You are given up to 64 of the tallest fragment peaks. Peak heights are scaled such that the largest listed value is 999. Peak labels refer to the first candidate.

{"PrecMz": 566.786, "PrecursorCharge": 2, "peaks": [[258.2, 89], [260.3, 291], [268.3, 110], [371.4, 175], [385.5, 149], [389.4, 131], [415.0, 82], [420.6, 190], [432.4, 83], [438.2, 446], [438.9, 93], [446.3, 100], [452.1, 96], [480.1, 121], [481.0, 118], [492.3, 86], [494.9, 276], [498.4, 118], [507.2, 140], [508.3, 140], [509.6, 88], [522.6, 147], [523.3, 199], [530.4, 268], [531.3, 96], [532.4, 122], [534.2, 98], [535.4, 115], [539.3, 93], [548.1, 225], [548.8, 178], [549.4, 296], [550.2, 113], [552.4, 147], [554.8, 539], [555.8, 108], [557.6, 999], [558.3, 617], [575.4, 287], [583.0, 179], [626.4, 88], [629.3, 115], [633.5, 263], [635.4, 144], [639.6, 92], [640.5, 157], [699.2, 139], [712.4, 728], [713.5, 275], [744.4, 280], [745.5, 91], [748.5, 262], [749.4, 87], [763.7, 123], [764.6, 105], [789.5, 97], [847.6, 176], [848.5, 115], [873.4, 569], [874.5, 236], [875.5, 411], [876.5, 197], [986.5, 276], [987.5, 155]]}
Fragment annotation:
mz,ion
260.3,y2 +LK
389.4,y3 +E
575.4,y5 +AD
712.4,y6 +H
875.5,y7 +Y
438.2,y7++
494.9,y8++ +I
523.3,y9++ +G
258.2,b3 +SGI
629.3,b6 +YHA
744.4,b7 +D
873.4,b8 +E
986.5,b9 +L
557.6,p-H2O++
713.5,y6 M+1
745.5,b7 M+1
874.5,b8 M+1
876.5,y7 M+1
987.5,b9 M+1
Candidate peptides: {"SGIYHADELK": "confident"}
Molecular formula: C50H77N13O17
Calculated mass: 1131.5560 Da
Share of listed intensity explained: 46%
Bond coverage: 9 of 9
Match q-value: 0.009
Observed mass: 1131.557 Da

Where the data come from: Species in the dataset: Bathymodiolus thermophilus and Bathymodiolus azoricus. Sample conditions: material: gill tissue. Digested with trypsin. Fragment m/z values are accurate only to about 0.5.